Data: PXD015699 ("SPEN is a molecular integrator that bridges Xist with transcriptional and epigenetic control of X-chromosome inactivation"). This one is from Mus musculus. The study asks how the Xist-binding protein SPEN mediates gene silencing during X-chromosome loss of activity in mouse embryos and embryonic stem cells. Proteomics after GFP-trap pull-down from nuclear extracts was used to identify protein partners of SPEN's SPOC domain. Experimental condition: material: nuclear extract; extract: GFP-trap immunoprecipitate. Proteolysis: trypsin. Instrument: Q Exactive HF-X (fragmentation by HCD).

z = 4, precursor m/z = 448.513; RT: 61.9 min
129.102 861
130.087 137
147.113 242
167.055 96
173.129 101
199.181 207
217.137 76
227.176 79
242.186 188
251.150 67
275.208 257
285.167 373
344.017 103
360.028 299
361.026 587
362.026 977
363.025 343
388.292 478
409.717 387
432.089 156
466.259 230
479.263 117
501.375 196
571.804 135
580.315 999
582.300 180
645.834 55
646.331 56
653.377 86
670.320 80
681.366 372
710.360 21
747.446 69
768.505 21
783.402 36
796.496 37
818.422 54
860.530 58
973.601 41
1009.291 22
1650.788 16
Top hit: RQPEAVHLLDMILKK - near certain
Elemental formula: C80H139N23O21S | Explained intensity: 66% | Backbone bonds with an ion: 11 of 14 | Protein: MKIAA0225 protein (Nup205, Q6ZQG1) | Position in protein: 90-104 | Species: Mus musculus | Precursor neutral mass: 1790.023 Da
Marked peaks:
m/z 580.315: b10^2
m/z 129.102: y1-18
m/z 388.292: y3
m/z 409.717: b7^2
m/z 285.167: b2
m/z 681.366: b6
m/z 275.208: y2
m/z 147.113: y1
m/z 466.259: b8^2
m/z 199.181: int(LL-28)
m/z 501.375: y4
m/z 242.186: int(LK)
m/z 582.300: b5
m/z 130.087: y1-17
m/z 571.804: b10-17^2
m/z 479.263: int(HLLD)
m/z 653.377: a6
m/z 227.176: int(LL)
m/z 747.446: y6
m/z 251.150: int(HL)
m/z 860.530: y7
m/z 646.331: b11^2 iso1
m/z 645.834: b11^2
m/z 818.422: b7